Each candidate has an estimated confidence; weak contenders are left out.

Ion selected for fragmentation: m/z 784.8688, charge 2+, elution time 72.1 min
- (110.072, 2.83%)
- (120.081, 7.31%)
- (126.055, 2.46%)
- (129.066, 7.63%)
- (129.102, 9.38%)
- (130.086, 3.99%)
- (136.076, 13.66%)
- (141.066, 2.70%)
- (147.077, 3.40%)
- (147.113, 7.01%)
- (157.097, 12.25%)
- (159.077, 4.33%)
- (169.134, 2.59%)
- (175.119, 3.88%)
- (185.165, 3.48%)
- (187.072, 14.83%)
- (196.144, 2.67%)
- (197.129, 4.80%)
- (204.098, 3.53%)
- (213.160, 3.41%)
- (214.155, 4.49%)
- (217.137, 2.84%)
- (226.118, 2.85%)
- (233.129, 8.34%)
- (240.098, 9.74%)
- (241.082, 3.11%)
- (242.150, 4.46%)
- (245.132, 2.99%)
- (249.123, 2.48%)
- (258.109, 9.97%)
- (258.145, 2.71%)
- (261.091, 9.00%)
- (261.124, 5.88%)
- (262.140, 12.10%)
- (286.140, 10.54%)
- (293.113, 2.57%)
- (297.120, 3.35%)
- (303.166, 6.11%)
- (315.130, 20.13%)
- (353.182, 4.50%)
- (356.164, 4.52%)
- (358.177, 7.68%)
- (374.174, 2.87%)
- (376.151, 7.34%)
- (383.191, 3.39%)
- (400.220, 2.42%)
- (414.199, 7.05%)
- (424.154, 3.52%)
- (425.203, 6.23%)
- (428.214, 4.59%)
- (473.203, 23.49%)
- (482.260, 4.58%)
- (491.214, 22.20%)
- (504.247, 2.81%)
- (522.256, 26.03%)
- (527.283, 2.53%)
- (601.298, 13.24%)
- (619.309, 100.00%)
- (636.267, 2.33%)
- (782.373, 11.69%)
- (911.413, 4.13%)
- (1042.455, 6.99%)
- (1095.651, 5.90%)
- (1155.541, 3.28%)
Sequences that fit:
1. VGEQLMEYPPYDK [0.99]
PTMs: none
Chemical formula: C71H105N15O23S
Precursor mass error: +0.1 ppm
Observed mass: 1567.723 Da
Order not fixed by the main ion series: V1-G2
What each peak is: a2 at 129.10, y1-NH3 at 130.09, immonium Y at 136.08, y1 at 147.11, b2 at 157.10, internal GE-CO at 159.08, internal GE at 187.07, internal QL-CO at 214.16, internal LM-CO at 217.14, internal YP-CO at 233.13, internal EQ-H2O at 240.10, internal QL at 242.15, internal LM at 245.13, internal EQ at 258.11, a3 at 258.15, internal ME at 261.09, internal YP at 261.12, y2 at 262.14, b3 at 286.14, internal EY at 293.11, internal GEQ-H2O at 297.12, internal GEQ at 315.13, internal LME-H2O at 356.16, internal YPP at 358.18, internal LME at 374.17, internal PYD at 376.15, b4 at 414.20, internal MEY at 424.15, y3 at 425.20, internal GEQL at 428.21, internal PPYD at 473.20, y4-H2O at 504.25, y4 at 522.26, b5 at 527.28, y5-H2O at 601.30, y5 at 619.31, y6 at 782.37, y7 at 911.41, y8 at 1042.46, y9 at 1155.54

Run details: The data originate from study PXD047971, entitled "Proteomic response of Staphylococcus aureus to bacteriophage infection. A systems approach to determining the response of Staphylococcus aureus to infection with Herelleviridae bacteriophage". Species: Staphylococcus aureus. Sample conditions: strain: SA191REV (sequence type 239); material: cells; medium: LB. enzyme=trypsin. Acquisition was done on Q Exactive HF.